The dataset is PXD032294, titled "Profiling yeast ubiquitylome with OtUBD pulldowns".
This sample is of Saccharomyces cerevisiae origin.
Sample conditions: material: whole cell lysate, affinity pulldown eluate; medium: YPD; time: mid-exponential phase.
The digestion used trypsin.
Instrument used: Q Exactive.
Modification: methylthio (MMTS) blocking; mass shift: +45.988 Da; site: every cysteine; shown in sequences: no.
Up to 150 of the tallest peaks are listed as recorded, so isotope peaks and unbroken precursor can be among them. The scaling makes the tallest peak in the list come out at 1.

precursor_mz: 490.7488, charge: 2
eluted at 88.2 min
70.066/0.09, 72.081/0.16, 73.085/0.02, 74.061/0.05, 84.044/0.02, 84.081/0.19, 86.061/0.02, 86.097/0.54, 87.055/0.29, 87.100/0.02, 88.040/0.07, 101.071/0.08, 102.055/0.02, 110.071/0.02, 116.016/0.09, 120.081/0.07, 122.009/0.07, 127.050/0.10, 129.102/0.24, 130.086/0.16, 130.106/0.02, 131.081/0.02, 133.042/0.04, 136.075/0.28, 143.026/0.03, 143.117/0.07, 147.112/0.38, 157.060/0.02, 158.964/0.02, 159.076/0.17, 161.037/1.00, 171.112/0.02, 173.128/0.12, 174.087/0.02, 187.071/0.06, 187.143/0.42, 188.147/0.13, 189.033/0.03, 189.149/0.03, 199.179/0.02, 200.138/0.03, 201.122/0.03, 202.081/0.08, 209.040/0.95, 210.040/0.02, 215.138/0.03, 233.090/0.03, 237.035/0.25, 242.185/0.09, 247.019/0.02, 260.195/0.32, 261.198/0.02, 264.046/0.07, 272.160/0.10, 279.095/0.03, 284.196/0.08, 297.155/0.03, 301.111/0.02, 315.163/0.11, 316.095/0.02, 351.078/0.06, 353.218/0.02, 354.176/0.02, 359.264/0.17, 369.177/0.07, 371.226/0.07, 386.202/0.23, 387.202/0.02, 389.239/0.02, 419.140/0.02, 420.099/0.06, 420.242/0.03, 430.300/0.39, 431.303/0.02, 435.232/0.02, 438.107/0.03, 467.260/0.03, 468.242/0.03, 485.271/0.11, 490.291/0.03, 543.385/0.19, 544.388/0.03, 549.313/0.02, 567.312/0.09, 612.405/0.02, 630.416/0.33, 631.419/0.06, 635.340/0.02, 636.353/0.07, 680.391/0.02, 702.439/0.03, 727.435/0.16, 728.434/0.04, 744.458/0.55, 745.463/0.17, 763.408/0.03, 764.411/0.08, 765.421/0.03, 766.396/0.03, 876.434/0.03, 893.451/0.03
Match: SCNSIAVLK
ID confidence: 99%
Monoisotopic mass: 979.4831 Da; Precursor mass error: -0.0 ppm; Explained intensity: 64%; Cleavages seen: 8 of 8; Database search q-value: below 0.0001; Protein match: Alpha-factor-transporting ATPase (STE6, P12866); Protein's organism: Saccharomyces cerevisiae; Order not fixed by the main ion series: none
Peak assignments: 147.112: y1, 260.195: y2, 359.264: y3, 430.300: y4, 543.385: y5, 630.416: y6, 744.458: y7, 893.451: y8, 237.035: b2, 351.078: b3, 438.107: b4, 129.102: y1-18, 130.086: y1-17, 242.185: y2-18, 612.405: y6-18, 727.435: y7-17, 876.434: y8-17, 420.099: b4-18, 209.040: a2, 143.117: internal-AV-28, 171.112: internal-AV, 173.128: internal-SI-28, 174.087: internal-NS-28, 201.122: internal-SI, 202.081: internal-NS, 264.046: internal-CN, 272.160: internal-SIA, 284.196: internal-IAV, 297.155: internal-NSI-18, 315.163: internal-NSI, 371.226: internal-SIAV, 386.202: internal-NSIA, 72.081: immonium V, 84.081: immonium K-17, 86.097: immonium L/I, 87.055: immonium N, 73.085: immonium V M+1, 87.100: immonium L/I M+1, 130.106: y1-18 M+1, 261.198: y2 M+1, 387.202: internal-NSIA M+1, 431.303: y4 M+1, 544.388: y5 M+1, 631.419: y6 M+1, 728.434: y7-17 M+1, 745.463: y7 M+1